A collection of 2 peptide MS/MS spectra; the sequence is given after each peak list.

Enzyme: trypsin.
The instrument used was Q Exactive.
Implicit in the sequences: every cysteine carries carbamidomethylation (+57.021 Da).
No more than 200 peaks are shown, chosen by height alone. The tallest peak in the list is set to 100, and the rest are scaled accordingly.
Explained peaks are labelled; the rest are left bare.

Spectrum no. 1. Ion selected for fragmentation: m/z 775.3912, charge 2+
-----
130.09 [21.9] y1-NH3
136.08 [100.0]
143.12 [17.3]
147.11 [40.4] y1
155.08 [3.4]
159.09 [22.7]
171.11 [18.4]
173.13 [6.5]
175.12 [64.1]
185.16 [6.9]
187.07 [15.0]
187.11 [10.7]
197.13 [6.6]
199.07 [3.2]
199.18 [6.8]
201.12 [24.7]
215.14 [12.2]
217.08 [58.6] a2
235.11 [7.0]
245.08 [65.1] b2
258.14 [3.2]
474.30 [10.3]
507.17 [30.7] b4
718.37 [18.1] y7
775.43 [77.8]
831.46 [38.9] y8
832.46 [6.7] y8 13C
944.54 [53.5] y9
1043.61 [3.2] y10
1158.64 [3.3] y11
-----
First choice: DEFDVILEAAGDKK
Match confidence: near certain, 99%
Modifications: none
Theoretical neutral mass: 1548.7672 Da

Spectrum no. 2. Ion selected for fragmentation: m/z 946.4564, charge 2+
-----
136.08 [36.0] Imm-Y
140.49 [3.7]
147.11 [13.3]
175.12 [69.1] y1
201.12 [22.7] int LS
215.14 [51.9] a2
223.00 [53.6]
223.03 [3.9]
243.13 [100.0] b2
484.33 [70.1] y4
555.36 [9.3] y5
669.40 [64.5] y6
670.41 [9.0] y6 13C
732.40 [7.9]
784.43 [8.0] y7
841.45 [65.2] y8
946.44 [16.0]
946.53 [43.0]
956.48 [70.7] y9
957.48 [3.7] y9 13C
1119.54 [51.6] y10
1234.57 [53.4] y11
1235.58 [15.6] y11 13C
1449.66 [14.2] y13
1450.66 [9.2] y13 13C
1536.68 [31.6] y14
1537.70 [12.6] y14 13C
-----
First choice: ELLSSQDYDGDNAPVIR
Match confidence: near certain, 99%
Modifications: none
Theoretical neutral mass: 1890.8959 Da